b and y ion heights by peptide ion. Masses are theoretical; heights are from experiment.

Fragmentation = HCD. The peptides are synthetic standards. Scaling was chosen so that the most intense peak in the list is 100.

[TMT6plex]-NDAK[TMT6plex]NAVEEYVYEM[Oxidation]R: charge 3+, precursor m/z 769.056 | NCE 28
m/z 175.119 (33) = y(1),
m/z 322.154 (46) = y(2),
m/z 344.213 (8) = b(1),
m/z 444.271 (20) = b(4) 2+,
m/z 451.197 (3) = y(3),
m/z 459.240 (70) = b(2),
m/z 501.293 (30) = b(5) 2+,
m/z 530.277 (6) = b(3),
m/z 536.811 (58) = b(6) 2+,
m/z 586.345 (75) = b(7) 2+,
m/z 614.260 (7) = y(4),
m/z 650.867 (65) = b(8) 2+,
m/z 713.329 (4) = y(5),
m/z 715.388 (98) = b(9) 2+,
m/z 796.920 (100) = b(10) 2+,
m/z 846.454 (88) = b(11) 2+,
m/z 876.392 (7) = y(6),
m/z 923.964 (17) = y(13) 2+,
m/z 927.986 (21) = b(12) 2+,
m/z 981.477 (3) = y(14) 2+,
m/z 992.507 (55) = b(13) 2+,
m/z 1005.435 (8) = y(7),
m/z 1066.025 (8) = b(14) 2+,
m/z 1134.477 (8) = y(8),
m/z 1418.626 (3) = y(11)

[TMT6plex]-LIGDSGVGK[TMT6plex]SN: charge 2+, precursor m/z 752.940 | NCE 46
m/z 343.254 (100) = b(1),
m/z 456.338 (25) = b(2),
m/z 513.360 (9) = b(3),
m/z 577.351 (7) = y(3),
m/z 628.387 (59) = b(4),
m/z 634.372 (20) = y(4),
m/z 715.419 (14) = b(5),
m/z 733.441 (6) = y(5),
m/z 772.440 (26) = b(6),
m/z 790.462 (4) = y(6),
m/z 871.509 (9) = b(7),
m/z 877.494 (12) = y(7),
m/z 928.530 (7) = b(8),
m/z 992.521 (3) = y(8),
m/z 1049.542 (8) = y(9),
m/z 1162.627 (3) = y(10)

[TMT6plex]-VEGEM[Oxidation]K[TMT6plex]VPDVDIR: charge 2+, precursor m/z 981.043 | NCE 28
m/z 175.119 (7) = y(1),
m/z 288.203 (100) = y(2),
m/z 329.239 (4) = b(1),
m/z 403.230 (2) = y(3),
m/z 458.281 (6) = b(2),
m/z 502.298 (24) = y(4),
m/z 644.345 (3) = b(4),
m/z 659.374 (2) = y(9) 2+,
m/z 714.378 (9) = y(6),
m/z 752.406 (5) = y(11) 2+,
m/z 813.446 (2) = y(7),
m/z 816.927 (1) = y(12) 2+,
m/z 837.445 (2) = b(11) 2+,
m/z 893.987 (1) = b(12) 2+,
m/z 1247.707 (4) = b(7),
m/z 1459.787 (5) = b(9),
m/z 1673.882 (7) = b(11)

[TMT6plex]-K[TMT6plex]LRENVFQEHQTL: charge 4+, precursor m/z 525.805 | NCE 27
m/z 132.102 (10) = y(1),
m/z 233.150 (26) = y(2),
m/z 329.223 (2) = b(4) 3+,
m/z 361.208 (7) = y(3),
m/z 367.238 (2) = b(5) 3+,
m/z 400.261 (3) = b(6) 3+,
m/z 428.810 (2) = b(3) 2+,
m/z 449.283 (6) = b(7) 3+,
m/z 491.970 (8) = b(8) 3+,
m/z 534.984 (51) = b(9) 3+,
m/z 550.353 (2) = b(5) 2+,
m/z 580.670 (100) = b(10) 3+,
m/z 599.887 (3) = b(6) 2+,
m/z 623.356 (31) = b(11) 3+,
m/z 657.039 (4) = b(12) 3+,
m/z 673.421 (2) = b(7) 2+,
m/z 737.451 (6) = b(8) 2+,
m/z 801.972 (41) = b(9) 2+,
m/z 870.501 (4) = b(10) 2+

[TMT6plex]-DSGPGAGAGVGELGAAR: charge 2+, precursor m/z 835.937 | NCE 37
m/z 175.119 (65) = y(1),
m/z 246.156 (8) = y(2),
m/z 317.193 (6) = y(3),
m/z 345.197 (100) = b(1),
m/z 374.215 (17) = y(4),
m/z 432.229 (49) = b(2),
m/z 487.299 (61) = y(5),
m/z 489.251 (55) = b(3),
m/z 586.303 (9) = b(4),
m/z 591.815 (4) = y(14) 2+,
m/z 616.341 (7) = y(6),
m/z 620.326 (1) = y(15) 2+,
m/z 643.325 (34) = b(5),
m/z 673.363 (22) = y(7),
m/z 714.362 (39) = b(6),
m/z 771.383 (33) = b(7),
m/z 772.431 (12) = y(8),
m/z 829.453 (26) = y(9),
m/z 842.421 (30) = b(8),
m/z 899.442 (52) = b(9),
m/z 957.511 (45) = y(11),
m/z 998.510 (24) = b(10),
m/z 1028.548 (17) = y(12),
m/z 1055.532 (14) = b(11),
m/z 1085.570 (16) = y(13),
m/z 1182.623 (44) = y(14),
m/z 1184.574 (34) = b(12),
m/z 1239.644 (40) = y(15),
m/z 1297.659 (8) = b(13),
m/z 1326.676 (96) = y(16),
m/z 1354.680 (7) = b(14),
m/z 1425.717 (8) = b(15),
m/z 1496.754 (14) = b(16)

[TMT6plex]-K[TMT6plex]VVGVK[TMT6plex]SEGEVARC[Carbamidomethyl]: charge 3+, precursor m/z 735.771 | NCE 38
m/z 179.048 (83) = y(1),
m/z 294.218 (8) = b(1) 2+,
m/z 335.150 (12) = y(2),
m/z 343.752 (24) = b(2) 2+,
m/z 393.286 (35) = b(3) 2+,
m/z 406.187 (14) = y(3),
m/z 421.797 (20) = b(4) 2+,
m/z 471.331 (15) = b(5) 2+,
m/z 505.255 (75) = y(4),
m/z 587.428 (100) = b(1),
m/z 632.829 (31) = y(9) 2+,
m/z 649.960 (39) = b(6) 2+,
m/z 686.497 (36) = b(2),
m/z 691.319 (85) = y(6),
m/z 693.476 (15) = b(7) 2+,
m/z 710.874 (25) = y(11) 2+,
m/z 757.997 (52) = b(8) 2+,
m/z 760.409 (16) = y(12) 2+,
m/z 785.565 (42) = b(3),
m/z 786.508 (21) = b(9) 2+,
m/z 809.943 (31) = y(13) 2+,
m/z 820.362 (12) = y(7),
m/z 842.586 (10) = b(4),
m/z 851.029 (94) = b(10) 2+,
m/z 900.564 (35) = b(11) 2+,
m/z 907.394 (36) = y(8),
m/z 936.082 (56) = b(12) 2+,
m/z 941.655 (20) = b(5),
m/z 1264.652 (16) = y(9),
m/z 1420.742 (18) = y(11)

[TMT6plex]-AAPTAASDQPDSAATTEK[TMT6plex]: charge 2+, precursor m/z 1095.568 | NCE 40
m/z 301.207 (100) = b(1),
m/z 372.244 (99) = b(2),
m/z 376.276 (49) = y(1),
m/z 469.297 (4) = b(3),
m/z 505.318 (20) = y(2),
m/z 570.345 (24) = b(4),
m/z 606.366 (27) = y(3),
m/z 641.382 (31) = b(5),
m/z 707.414 (30) = y(4),
m/z 712.419 (18) = b(6),
m/z 778.451 (23) = y(5),
m/z 799.451 (9) = b(7),
m/z 849.488 (10) = y(6),
m/z 914.478 (38) = b(8),
m/z 936.520 (35) = y(7),
m/z 1042.537 (18) = b(9),
m/z 1051.547 (5) = y(8),
m/z 1148.600 (39) = y(9),
m/z 1254.616 (9) = b(11),
m/z 1276.658 (9) = y(10),
m/z 1341.648 (2) = b(12),
m/z 1391.685 (3) = y(11),
m/z 1412.686 (2) = b(13),
m/z 1478.717 (6) = y(12),
m/z 1549.754 (4) = y(13),
m/z 1818.892 (3) = y(16)

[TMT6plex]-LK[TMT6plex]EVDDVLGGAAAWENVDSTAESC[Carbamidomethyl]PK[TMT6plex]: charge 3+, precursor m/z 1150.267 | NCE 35
m/z 343.254 (5) = b(1),
m/z 376.276 (23) = y(1),
m/z 415.281 (5) = b(3) 2+,
m/z 464.815 (3) = b(4) 2+,
m/z 473.328 (100) = y(2),
m/z 522.329 (25) = b(5) 2+,
m/z 579.842 (81) = b(6) 2+,
m/z 629.376 (39) = b(7) 2+,
m/z 633.359 (24) = y(3),
m/z 685.918 (42) = b(8) 2+,
m/z 700.512 (4) = b(2),
m/z 714.429 (26) = b(9) 2+,
m/z 720.391 (46) = y(4),
m/z 742.940 (71) = b(10) 2+,
m/z 778.458 (95) = b(11) 2+,
m/z 813.977 (89) = b(12) 2+,
m/z 829.555 (8) = b(3),
m/z 849.496 (55) = b(13) 2+,
m/z 920.471 (30) = y(6),
m/z 928.623 (7) = b(4),
m/z 942.535 (6) = b(14) 2+,
m/z 1007.057 (13) = b(15) 2+,
m/z 1021.519 (16) = y(7),
m/z 1043.650 (17) = b(5),
m/z 1064.078 (9) = b(16) 2+,
m/z 1108.551 (33) = y(8),
m/z 1113.612 (7) = b(17) 2+,
m/z 1158.677 (37) = b(6),
m/z 1171.126 (4) = b(18) 2+,
m/z 1223.578 (43) = y(9),
m/z 1257.745 (20) = b(7),
m/z 1322.646 (11) = y(10),
m/z 1370.830 (20) = b(8),
m/z 1427.851 (9) = b(9),
m/z 1436.689 (15) = y(11),
m/z 1484.872 (11) = b(10),
m/z 1555.910 (14) = b(11),
m/z 1565.731 (11) = y(12),
m/z 1626.947 (15) = b(12),
m/z 1697.984 (9) = b(13),
m/z 1751.811 (6) = y(13),
m/z 1822.848 (3) = y(14)

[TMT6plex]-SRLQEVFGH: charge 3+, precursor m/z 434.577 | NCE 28
m/z 156.077 (39) = y(1),
m/z 213.098 (8) = y(2),
m/z 237.155 (1) = b(2) 2+,
m/z 357.727 (1) = b(4) 2+,
m/z 360.167 (3) = y(3),
m/z 422.248 (22) = b(5) 2+,
m/z 459.235 (2) = y(4),
m/z 471.782 (18) = b(6) 2+,
m/z 545.316 (28) = b(7) 2+,
m/z 573.827 (100) = b(8) 2+,
m/z 586.387 (1) = b(3),
m/z 588.278 (2) = y(5),
m/z 843.489 (2) = b(5),
m/z 942.557 (3) = b(6)

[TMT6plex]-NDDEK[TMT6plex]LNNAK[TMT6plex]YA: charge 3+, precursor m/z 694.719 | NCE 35
m/z 344.213 (24) = b(1),
m/z 459.240 (66) = b(2),
m/z 530.787 (42) = b(5) 2+,
m/z 574.267 (100) = b(3),
m/z 587.329 (39) = b(6) 2+,
m/z 610.376 (37) = y(3),
m/z 644.351 (39) = b(7) 2+,
m/z 681.413 (34) = y(4),
m/z 690.424 (29) = y(8) 2+,
m/z 701.372 (42) = b(8) 2+,
m/z 703.310 (18) = b(4),
m/z 736.891 (26) = b(9) 2+,
m/z 754.945 (79) = y(9) 2+,
m/z 795.456 (24) = y(5),
m/z 812.459 (50) = y(10) 2+,
m/z 869.972 (16) = y(11) 2+,
m/z 909.499 (34) = y(6),
m/z 1022.583 (13) = y(7)